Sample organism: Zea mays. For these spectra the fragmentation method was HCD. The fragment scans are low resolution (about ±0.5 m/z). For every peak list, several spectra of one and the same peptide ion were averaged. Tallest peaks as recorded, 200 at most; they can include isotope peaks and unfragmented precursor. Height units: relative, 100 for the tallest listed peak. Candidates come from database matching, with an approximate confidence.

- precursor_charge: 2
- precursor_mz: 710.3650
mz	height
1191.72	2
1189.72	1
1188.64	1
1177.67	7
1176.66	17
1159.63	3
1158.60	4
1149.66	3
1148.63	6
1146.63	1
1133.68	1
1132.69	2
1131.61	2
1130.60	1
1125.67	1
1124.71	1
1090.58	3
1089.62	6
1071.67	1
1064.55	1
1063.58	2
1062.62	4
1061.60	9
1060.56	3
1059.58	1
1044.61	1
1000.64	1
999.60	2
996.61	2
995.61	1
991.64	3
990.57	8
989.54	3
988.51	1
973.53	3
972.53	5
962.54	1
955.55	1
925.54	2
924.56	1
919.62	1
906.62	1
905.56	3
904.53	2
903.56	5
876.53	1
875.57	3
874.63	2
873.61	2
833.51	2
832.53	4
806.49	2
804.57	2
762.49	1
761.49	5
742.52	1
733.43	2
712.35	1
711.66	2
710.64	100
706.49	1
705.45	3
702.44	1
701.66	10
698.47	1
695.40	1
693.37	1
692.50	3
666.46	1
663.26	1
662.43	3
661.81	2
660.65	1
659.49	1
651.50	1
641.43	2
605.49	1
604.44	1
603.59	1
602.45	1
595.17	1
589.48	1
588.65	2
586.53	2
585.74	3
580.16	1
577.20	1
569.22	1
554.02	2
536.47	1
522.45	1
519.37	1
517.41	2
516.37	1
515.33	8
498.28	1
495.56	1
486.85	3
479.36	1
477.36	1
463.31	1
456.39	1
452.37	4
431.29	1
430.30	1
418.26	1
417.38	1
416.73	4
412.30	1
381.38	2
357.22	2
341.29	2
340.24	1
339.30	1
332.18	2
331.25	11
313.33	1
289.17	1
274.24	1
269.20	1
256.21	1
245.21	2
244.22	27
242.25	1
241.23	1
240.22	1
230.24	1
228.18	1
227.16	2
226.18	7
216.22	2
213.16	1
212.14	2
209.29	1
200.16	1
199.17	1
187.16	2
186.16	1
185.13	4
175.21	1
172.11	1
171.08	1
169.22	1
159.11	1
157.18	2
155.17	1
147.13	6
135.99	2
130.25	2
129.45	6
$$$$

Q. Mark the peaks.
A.
m/z 147.13: y1
m/z 226.18: y2-H2O
m/z 244.22: y2
m/z 269.20: b2-NH3
m/z 331.25: y3
m/z 430.30: y4
m/z 452.37: b9 2+
m/z 498.28: b5-NH3
m/z 515.33: b5
m/z 516.37: b5 M+1
m/z 517.41: y5
m/z 641.43: y7-H2O
m/z 659.49: y7
m/z 662.43: b6
m/z 663.26: b6 M+1
m/z 701.66: parent-H2O 2+
m/z 761.49: b7
m/z 762.49: b7 M+1
m/z 832.53: b8
m/z 833.51: b8 M+1
m/z 875.57: a9
m/z 903.56: b9
m/z 904.53: b9 M+1
m/z 905.56: y9
m/z 906.62: y9 M+1
m/z 972.53: b10-H2O
m/z 990.57: b10
m/z 991.64: b10 M+1
m/z 1061.60: a11
m/z 1071.67: b11-H2O
m/z 1089.62: b11
m/z 1090.58: b11 M+1
m/z 1148.63: a12
m/z 1158.60: b12-H2O
m/z 1176.66: b12
m/z 1177.67: b12 M+1

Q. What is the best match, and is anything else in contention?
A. REGGDFVAASVSPK
Conf.: 99%

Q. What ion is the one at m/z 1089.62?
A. Ion b11 is the peak at m/z 1089.62: the first 11 residues (REGGDFVAASV), charge 1+.

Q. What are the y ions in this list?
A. y1, y2, y3, y4, y5, y7 and y9.

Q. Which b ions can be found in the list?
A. b5, b6, b7, b8, b9, b10, b11 and b12.